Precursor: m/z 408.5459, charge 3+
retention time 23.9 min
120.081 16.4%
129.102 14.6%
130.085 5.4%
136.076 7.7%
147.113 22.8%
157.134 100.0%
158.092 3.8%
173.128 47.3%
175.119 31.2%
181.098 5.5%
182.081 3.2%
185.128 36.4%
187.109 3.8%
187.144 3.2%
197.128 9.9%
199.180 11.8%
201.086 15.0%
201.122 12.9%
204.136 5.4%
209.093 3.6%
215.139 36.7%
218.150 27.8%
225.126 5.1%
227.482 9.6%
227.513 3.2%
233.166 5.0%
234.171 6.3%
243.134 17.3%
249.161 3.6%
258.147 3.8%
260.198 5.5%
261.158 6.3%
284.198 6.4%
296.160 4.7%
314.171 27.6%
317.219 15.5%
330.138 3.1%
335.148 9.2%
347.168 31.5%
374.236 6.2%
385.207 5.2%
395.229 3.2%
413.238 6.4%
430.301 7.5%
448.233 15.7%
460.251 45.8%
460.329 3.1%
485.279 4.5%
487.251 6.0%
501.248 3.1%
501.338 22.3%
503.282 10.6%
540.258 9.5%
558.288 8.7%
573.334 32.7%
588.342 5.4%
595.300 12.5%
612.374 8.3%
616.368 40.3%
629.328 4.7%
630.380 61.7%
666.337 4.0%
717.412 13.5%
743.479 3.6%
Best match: KETGAAAFLC(+57.02)R (prob. 90%)
Molecular formula: C52H86N16O16S
Precursor error: +2.5 ppm
Explained intensity: 12%
Backbone bonds with an ion: 7 of 10
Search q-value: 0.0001
Taxon: Bos taurus
Precursor neutral mass: 1222.616 Da
Residues the ladder does not order: K1-E2, T3-A5
Annotation:
120.081,imm F
158.092,y1-17
175.119,y1
258.147,b2
335.148,y2
448.233,y3
487.251,b5
558.288,b6
595.300,y4
629.328,b7
666.337,y5
Apparently also in the isolation window: ALEALVAK, charge 2, m/z 407.76; its peaks: y1 147.113, b2 185.128, y2 218.150, b3 314.171, y3 317.219, b4 385.207, y4 430.301, y5 501.338, y6 630.380

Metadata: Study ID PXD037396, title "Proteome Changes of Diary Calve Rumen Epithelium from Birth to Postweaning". Origin (species): Bos taurus. The proteins underwent trypsin digestion. Instrument: Q Exactive HF (fragmentation by HCD).